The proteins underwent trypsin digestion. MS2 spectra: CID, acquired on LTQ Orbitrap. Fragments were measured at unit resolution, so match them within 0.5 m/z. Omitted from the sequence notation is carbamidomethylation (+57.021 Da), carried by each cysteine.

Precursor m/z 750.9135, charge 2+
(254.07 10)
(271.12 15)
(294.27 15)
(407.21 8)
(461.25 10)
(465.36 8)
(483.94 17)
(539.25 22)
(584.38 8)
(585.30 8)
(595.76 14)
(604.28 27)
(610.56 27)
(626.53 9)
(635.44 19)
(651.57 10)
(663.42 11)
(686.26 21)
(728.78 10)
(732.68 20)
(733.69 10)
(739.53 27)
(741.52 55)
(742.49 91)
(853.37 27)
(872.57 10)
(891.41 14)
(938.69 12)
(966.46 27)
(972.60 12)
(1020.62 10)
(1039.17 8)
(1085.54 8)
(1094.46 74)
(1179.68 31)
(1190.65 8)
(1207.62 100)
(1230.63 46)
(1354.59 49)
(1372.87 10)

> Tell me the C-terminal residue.
It is lysine (K).

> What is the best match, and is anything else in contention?
NRPIEENLQLFK
Confidence: 0.99

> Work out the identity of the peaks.
254.07 (b2-NH3), 271.12 (b2), 294.27 (y2), 407.21 (y3), 483.94 (b8^2+), 604.28 (b10^2+), 741.52 (precursor-H2O^2+), 853.37 (b7), 891.41 (y7), 966.46 (b8), 1020.62 (y8), 1094.46 (b9), 1190.65 (b10-NH3), 1207.62 (b10), 1230.63 (y10), 1354.59 (b11)

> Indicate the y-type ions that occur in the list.
y2, y3, y7, y8 and y10.

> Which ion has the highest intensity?
m/z 1207.62 is assigned as b10, that is, the first 10 residues (NRPIEENLQL), charge 1+.

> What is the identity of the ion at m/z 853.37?
It is b7 at m/z 853.37: the first 7 residues (NRPIEEN), charge 1+.